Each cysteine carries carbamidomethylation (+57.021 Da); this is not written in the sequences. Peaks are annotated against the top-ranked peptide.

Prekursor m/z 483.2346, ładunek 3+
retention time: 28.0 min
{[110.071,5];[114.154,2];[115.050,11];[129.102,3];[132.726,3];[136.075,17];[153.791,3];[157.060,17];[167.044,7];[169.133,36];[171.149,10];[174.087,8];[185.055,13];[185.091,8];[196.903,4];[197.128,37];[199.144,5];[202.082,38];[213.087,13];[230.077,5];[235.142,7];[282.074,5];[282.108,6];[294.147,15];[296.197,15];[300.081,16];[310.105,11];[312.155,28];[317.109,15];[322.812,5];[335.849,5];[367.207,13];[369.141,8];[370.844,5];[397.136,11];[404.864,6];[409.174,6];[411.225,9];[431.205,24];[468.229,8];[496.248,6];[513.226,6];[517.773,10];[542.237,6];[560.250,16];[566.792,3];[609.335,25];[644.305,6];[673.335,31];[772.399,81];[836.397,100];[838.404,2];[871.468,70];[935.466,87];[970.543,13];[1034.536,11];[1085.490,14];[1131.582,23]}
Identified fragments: 110.071: imm. H, 129.102: y1-H2O, 136.075: imm. Y, 169.133: int. PV-CO, 171.149: int. VV-CO, 174.087: a2, 185.055: b2-NH3, 185.091: int. DP-CO, 197.128: int. PV, 199.144: int. VV, 202.082: b2, 213.087: int. DP, 230.077: int. ND, 294.147: y2, 296.197: int. PVV, 300.081: b3-NH3, 312.155: int. DPV, 317.109: b3, 367.207: y3-CH4SO, 397.136: b4-NH3, 411.225: int. DPVV, 431.205: y3, 468.229: y7²⁺, 496.248: y4-CH4SO, 513.226: b5, 517.773: y8²⁺, 542.237: y4-H2O, 560.250: y4, 609.335: y5-CH4SO, 673.335: y5, 772.399: y6-CH4SO, 836.397: y6, 871.468: y7-CH4SO, 935.466: y7, 1034.536: y8, 1131.582: y9
Candidate: SNDPVVYLEHM[+15.9949]K
Assignment confidence: almost certain, 99%
Not ruled out: -
PTMs: oxidation on M11
Theoretical neutral mass: 1446.6813 Da
Mass error: +0.5 ppm
Intensity explained: 85%
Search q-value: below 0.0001
Measured neutral mass: 1446.682 Da

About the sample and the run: Species sampled: Staphylococcus aureus. The peptides come from proteins digested with trypsin. Spectra were acquired on Orbitrap Fusion Lumos.